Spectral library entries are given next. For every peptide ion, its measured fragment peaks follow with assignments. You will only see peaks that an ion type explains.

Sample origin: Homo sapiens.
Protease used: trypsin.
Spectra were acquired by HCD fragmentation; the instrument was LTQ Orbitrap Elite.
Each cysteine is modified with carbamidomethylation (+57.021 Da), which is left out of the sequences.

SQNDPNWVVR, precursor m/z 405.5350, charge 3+
<pre>
158.092 | 9 y1-NH3
159.091 | 76 immonium W
171.149 | 7 VV-CO internal
175.119 | 55 y1
198.087 | 5 b2-H2O
199.071 | 7 b2-NH3
199.143 | 4 VV internal
202.082 | 8 ND-CO internal
212.102 | 15 PN internal
216.098 | 46 b2
230.077 | 9 ND internal
257.163 | 14 y2-NH3
271.658 | 20 y4-NH3^2
274.187 | 100 y2
330.140 | 5 b3
373.255 | 75 y3
377.206 | 15 y6-NH3^2
427.156 | 5 b4-H2O
428.139 | 12 b4-NH3
445.166 | 24 b4
559.335 | 52 y4
753.403 | 8 y6-NH3
770.430 | 6 y6
</pre>
Match probability: 0.99